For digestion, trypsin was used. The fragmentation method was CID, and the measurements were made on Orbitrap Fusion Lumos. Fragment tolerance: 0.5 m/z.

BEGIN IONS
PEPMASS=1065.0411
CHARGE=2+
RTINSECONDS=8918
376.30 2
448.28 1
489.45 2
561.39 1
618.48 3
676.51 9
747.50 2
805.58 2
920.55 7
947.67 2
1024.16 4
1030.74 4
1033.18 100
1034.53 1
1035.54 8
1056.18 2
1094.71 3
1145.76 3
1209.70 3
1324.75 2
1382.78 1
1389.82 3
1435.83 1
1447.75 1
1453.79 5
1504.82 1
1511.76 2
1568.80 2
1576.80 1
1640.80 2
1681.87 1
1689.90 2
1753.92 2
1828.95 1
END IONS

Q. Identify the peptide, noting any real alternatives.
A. {"[+229.1629]-AFLDEDDM[+15.9949]SLEEIK[+229.1629]": "very high"}

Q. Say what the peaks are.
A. 376.30 -> y1, 489.45 -> y2, 618.48 -> y3, 747.50 -> y4, 947.67 -> y6, 1094.71 -> y7, 1209.70 -> y8, 1453.79 -> y10, 676.51 -> b4, 920.55 -> b6, 1035.54 -> b7, 1382.78 -> b10, 1511.76 -> b11, 1640.80 -> b12, 1753.92 -> b13, 1056.18 -> precursor-H2O^2

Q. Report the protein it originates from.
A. Ankyrin repeat and LEM domain-containing protein 2 (ANKLE2, Q86XL3), residues 639 to 652.

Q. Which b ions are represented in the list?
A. b4, b6, b7, b10, b11, b12 and b13.

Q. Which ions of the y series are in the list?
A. y1, y2, y3, y4, y6, y7, y8 and y10.